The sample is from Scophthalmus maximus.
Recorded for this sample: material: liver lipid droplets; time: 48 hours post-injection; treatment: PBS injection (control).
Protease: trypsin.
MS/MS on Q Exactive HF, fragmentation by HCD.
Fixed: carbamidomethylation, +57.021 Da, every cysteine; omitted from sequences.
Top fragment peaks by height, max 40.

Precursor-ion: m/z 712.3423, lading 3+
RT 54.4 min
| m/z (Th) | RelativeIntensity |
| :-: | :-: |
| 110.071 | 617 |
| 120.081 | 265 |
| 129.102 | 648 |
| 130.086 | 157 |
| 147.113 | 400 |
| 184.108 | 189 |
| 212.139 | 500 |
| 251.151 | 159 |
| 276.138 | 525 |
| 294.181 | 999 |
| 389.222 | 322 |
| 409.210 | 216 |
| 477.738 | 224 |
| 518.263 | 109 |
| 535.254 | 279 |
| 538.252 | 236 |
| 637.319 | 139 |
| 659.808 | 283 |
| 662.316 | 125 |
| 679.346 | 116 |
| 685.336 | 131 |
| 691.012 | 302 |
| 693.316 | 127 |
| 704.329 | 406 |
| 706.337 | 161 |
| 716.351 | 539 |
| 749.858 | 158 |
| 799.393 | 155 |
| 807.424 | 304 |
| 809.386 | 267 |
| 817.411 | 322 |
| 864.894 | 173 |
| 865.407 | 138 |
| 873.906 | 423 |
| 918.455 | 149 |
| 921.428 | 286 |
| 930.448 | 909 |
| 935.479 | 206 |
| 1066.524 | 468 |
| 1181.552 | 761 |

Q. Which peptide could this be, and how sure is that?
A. M(ox)KLEADLHN(deam)MQGLVEDFK
Assignment confidence: firm, 99%
Runners-up: none

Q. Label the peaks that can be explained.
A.
y2	294.18
y16++	930.45
y10	1181.55
y1-H2O	129.10
Imm-H	110.07
y12++	716.35
b2	276.14
b2-CH4SO	212.14
y9	1066.52
y15++	873.91
b6	704.33
y1	147.11
b3	389.22
b7	817.41
y7	807.42
prec-CH4SO+++	691.01
b16++	921.43
y11++	659.81
b9++	535.25
y14++	809.39
Imm-F	120.08
y4	538.25
b8++	477.74
y3	409.21
y8	935.48
y15-H2O++	864.89
prec-H2O+++	706.34
internal LH	251.15
b13++	749.86
y1-NH3	130.09
b14++	799.39
y8-NH3	918.46
y5	637.32
b12++	693.32
b4	518.26

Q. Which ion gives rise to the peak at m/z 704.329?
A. m/z 704.329 is assigned as b6, that is, the first 6 residues (MKLEAD), charge 1+.

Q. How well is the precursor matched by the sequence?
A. The expected m/z is 712.3431, making the error -1.1 ppm.

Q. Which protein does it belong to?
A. Keratin 8 (LOC118316376, A0A8D2ZVV4), residues 286 to 303; number of other genes with the same peptide: 1.

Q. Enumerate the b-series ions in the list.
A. b2, b3, b4, b6, b7, b8, b9, b12, b13, b14 and b16.